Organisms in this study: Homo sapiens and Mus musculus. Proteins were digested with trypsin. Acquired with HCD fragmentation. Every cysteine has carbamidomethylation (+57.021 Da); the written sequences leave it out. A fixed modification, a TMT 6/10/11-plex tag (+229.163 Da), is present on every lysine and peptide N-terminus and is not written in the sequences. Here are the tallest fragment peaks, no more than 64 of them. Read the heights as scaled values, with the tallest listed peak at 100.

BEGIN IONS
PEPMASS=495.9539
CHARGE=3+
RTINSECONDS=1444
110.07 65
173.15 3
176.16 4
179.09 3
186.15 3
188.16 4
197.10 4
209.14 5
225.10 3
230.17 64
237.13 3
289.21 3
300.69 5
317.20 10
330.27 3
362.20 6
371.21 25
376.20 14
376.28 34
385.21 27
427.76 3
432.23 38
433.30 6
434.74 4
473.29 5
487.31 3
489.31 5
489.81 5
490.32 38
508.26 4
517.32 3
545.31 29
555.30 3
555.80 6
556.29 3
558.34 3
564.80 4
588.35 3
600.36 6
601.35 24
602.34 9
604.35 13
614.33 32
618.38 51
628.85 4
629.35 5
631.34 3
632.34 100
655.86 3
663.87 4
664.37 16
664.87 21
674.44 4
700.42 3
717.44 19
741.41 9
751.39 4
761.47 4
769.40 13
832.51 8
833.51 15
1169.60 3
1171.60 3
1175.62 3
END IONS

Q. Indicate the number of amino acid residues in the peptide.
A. The peptide has 9 residues.

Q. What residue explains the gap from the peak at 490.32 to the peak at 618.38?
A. The interval measures 128.06 and matches glutamine (Q), residue mass 128.06.

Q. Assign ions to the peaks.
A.
ion	m/z
H immonium	110.07
internal-SH-CO	197.10
internal-HV-CO	209.14
internal-SH	225.10
tag ion	230.17
internal-HV	237.13
a1	289.21
b1	317.20
b5-H2O++	376.20
y1	376.28
b5++	385.21
y5++	427.76
b2	432.23
b6++	434.74
y2-NH3	473.29
y2	490.32
a3	517.32
b3	545.31
y3-H2O	600.36
y3-NH3	601.35
a4	604.35
b4-H2O	614.33
y3	618.38
b4	632.34
y4-NH3	700.42
y4	717.44
a5	741.41
b5-H2O	751.39
b5	769.40

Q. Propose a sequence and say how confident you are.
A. SDLSHVQNK
Match confidence: near certain, 99%
Competing matches: none in contention